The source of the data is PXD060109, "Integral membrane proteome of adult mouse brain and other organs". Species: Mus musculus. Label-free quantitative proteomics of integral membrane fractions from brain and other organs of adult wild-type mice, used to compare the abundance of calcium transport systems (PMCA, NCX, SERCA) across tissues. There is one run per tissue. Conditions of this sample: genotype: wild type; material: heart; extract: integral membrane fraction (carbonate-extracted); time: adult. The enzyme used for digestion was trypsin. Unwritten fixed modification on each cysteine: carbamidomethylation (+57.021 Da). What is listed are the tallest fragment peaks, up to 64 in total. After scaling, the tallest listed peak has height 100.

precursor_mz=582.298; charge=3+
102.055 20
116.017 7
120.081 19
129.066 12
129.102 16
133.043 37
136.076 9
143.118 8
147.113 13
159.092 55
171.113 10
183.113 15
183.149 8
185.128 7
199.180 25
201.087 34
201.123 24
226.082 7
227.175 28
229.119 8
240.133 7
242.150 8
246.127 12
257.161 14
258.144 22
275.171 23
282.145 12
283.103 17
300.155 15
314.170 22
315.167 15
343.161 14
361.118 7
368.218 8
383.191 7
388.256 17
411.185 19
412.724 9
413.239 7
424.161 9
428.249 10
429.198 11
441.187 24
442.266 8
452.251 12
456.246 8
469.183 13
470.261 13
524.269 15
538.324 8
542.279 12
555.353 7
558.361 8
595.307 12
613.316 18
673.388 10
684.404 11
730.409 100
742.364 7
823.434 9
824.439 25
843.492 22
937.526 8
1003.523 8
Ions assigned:
* 147.11 = y1 +K
* 275.17 = y2 +Q
* 388.26 = y3 +I
* 558.36 = y5 +GL
* 673.39 = y6 +S[Formyl]
* 730.41 = y7 +G
* 843.49 = y8 +I
* 1003.52 = y9 +C
* 229.12 = b2 +EV
* 300.16 = b3 +A
* 429.20 = b4 +E
* 542.28 = b5 +L
* 613.32 = b6 +A
* 742.36 = b7 +E
* 129.10 = y1-H2O
* 257.16 = y2-H2O
* 258.14 = y2-NH3
* 282.15 = b3-H2O
* 411.19 = b4-H2O
* 524.27 = b5-H2O
* 595.31 = b6-H2O
* 102.06 = a1
* 201.12 = a2
* 143.12 = internal VA-CO
* 171.11 = internal VA
* 185.13 = internal LA
* 199.18 = internal LI-CO
* 201.09 = internal AE
* 227.18 = internal LI
* 242.15 = internal IQ
* 314.17 = internal AEL
* 343.16 = internal IGS[Formyl]G
* 361.12 = internal AEC
* 413.24 = internal VAEL
* 133.04 = imm C(cam)
Rank 1: EVAELAECIGS[Formyl]GLIQK, probability 90%
Bonds covered: 13 of 15
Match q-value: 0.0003
Source protein: Long-chain-fatty-acid--CoA ligase 1 (Acsl1, P41216)
Position in protein: 126-141
Organism: Mus musculus
Observed mass: 1743.872 Da
Residues whose order the peaks leave open: E1-V2, G12-L13